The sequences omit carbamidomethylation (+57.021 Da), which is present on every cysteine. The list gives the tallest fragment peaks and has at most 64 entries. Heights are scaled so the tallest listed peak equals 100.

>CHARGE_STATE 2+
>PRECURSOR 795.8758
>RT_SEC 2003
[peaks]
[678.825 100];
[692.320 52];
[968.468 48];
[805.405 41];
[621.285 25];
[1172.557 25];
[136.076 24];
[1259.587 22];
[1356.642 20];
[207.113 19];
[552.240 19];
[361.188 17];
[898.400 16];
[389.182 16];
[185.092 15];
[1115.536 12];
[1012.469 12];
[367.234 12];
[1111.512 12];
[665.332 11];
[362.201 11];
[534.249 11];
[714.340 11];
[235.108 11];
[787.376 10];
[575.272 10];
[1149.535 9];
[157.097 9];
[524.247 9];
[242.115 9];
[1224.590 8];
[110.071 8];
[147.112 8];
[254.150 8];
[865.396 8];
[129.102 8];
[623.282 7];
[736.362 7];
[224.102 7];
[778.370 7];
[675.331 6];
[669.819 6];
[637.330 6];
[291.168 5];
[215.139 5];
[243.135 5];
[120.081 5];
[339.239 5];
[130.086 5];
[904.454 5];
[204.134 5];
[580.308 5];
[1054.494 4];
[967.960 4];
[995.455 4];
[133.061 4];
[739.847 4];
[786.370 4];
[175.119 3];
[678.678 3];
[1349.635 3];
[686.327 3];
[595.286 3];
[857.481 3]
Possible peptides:
1) YAPSGFYIASGDASGK (99%)
Chemical formula: C72H103N17O24
Precursor mass error: +0.5 ppm
Intensity explained: 69%
Fragment ions: 147.112 y1, 204.134 y2, 291.168 y3, 362.201 y4, 534.249 y6, 621.285 y7, 692.320 y8, 805.405 y9, 968.468 y10, 1115.536 y11, 1172.557 y12, 1259.587 y13, 1356.642 y14, 678.825 y14²⁺, 714.340 y15²⁺, 235.108 b2, 623.282 b6, 129.102 y1-H2O, 130.086 y1-NH3, 669.819 y14-H2O²⁺, 207.113 a2, 595.286 a6, 157.097 internal PS-CO, 185.092 internal PS, 224.102 internal PSG-H2O, 242.115 internal PSG, 389.182 internal PSGF, 665.332 internal PSGFYI, 120.081 imm F, 136.076 imm Y
Probable second peptide in the scan: IESIHFSDQFSGPK, 2+, precursor 796.39. Ions: 243.135 b2, 580.308 b5, 778.370 y7, 1012.469 y9, 1149.535 y10

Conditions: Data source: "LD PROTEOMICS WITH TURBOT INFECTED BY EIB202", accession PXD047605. The sample is from Scophthalmus maximus. Sample conditions: material: liver lipid droplets; time: 48 hours post-injection; treatment: PBS injection (control). The protease here was trypsin. Tandem mass spectra were obtained on Q Exactive HF by means of HCD fragmentation.